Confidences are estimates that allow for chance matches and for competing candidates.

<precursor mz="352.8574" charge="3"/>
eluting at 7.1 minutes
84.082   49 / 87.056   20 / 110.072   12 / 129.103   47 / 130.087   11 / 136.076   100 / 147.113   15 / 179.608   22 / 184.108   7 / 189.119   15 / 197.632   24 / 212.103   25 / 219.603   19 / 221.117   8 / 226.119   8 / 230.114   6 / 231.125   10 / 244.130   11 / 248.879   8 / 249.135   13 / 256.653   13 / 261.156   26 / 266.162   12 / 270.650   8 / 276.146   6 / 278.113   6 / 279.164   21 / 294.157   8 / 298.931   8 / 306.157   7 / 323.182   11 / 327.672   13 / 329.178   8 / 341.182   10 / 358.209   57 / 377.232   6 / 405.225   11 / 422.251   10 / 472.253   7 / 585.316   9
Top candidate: KHGVYNPNK
Estimated confidence: 99%
Modifications: none
Molecular formula: C47H73N15O13
Calculated monoisotopic mass: 1055.5512 Da
Matched intensity: 73%
Bonds covered: 7 of 8
Protein match: Malate dehydrogenase, mitochondrial (MDH2, P40926)
Species: Homo sapiens
Order taken from the database: K1-H2
Ion assignments: 147.113 is y1, 261.156 is y2, 358.209 is y3, 179.608 is y3²⁺, 472.253 is y4, 266.162 is b2, 323.182 is b3, 422.251 is b4, 585.316 is b5, 129.103 is y1-H2O, 130.087 is y1-NH3, 244.130 is y2-NH3, 341.182 is y3-NH3, 249.135 is b2-NH3, 306.157 is b3-NH3, 405.225 is b4-NH3, 184.108 is int NP-CO, 212.103 is int NP, 278.113 is int YN, 294.157 is int HGV, 84.082 is K-NH3 immonium, 87.056 is N immonium, 110.072 is H immonium, 136.076 is Y immonium

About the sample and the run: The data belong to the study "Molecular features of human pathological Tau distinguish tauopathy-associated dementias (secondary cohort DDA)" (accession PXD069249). The sample was obtained from Homo sapiens. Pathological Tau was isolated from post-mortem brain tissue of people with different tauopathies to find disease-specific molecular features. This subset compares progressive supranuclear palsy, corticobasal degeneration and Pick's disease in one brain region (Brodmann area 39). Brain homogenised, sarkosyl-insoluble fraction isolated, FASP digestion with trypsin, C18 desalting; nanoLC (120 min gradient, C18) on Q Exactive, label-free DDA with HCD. Experimental condition: material: brain tissue, Brodmann area 39; extract: sarkosyl-insoluble fraction; clinical group: corticobasal degeneration. Digestion protease: trypsin. The mass spectrometer used was Q Exactive HF, with HCD as the fragmentation method.